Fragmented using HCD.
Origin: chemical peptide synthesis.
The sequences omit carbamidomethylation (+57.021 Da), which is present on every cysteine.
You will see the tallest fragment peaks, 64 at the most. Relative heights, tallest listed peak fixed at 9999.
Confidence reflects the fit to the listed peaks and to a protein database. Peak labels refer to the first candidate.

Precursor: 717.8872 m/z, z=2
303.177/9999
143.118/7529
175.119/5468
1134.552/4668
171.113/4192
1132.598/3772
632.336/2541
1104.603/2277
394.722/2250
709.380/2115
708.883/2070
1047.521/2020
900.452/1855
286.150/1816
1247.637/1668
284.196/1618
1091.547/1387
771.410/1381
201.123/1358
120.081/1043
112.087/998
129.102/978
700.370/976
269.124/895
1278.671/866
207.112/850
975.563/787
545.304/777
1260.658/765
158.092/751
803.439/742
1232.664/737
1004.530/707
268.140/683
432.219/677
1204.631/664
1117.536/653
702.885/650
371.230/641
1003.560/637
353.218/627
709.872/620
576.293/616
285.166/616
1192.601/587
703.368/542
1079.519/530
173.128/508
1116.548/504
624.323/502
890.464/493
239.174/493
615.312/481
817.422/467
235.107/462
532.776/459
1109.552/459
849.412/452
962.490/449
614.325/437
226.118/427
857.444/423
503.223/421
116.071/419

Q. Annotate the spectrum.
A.
m/z 175.12: y1 +R
m/z 303.18: y2 +Q
m/z 432.22: y3 +E
m/z 545.30: y4 +L
m/z 632.34: y5 +S
m/z 394.72: y6(2+) +R
m/z 532.78: y8(2+) +FE
m/z 576.29: y9(2+) +S
m/z 171.11: b2 +GI
m/z 284.20: b3 +L
m/z 371.23: b4 +S
m/z 803.44: b7 +FER
m/z 890.46: b8 +S
m/z 1003.56: b9 +L
m/z 1132.60: b10 +E
m/z 1260.66: b11 +Q
m/z 158.09: y1-NH3
m/z 285.17: y2-H2O
m/z 286.15: y2-NH3
m/z 614.33: y5-H2O
m/z 615.31: y5-NH3
m/z 771.41: y6-NH3
m/z 900.45: y7-NH3
m/z 1047.52: y8-NH3
m/z 1134.55: y9-NH3
m/z 1247.64: y10-NH3
m/z 624.32: y10-NH3(2+)
m/z 353.22: b4-H2O
m/z 143.12: a2
m/z 975.56: a9
m/z 1104.60: a10
m/z 1232.66: a11
m/z 708.88: p-H2O(2+)
m/z 709.38: p-NH3(2+)
m/z 173.13: internal-LS-CO
m/z 201.12: internal-LS
m/z 207.11: internal-SF-CO
m/z 235.11: internal-SF
m/z 112.09: R-NH3 immonium
m/z 120.08: F immonium

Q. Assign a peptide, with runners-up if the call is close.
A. GILSFERSLEQR
How sure: 99%
Alternative assignments: none in contention

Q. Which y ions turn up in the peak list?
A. y1, y2, y3, y4, y5, y6, y8 and y9.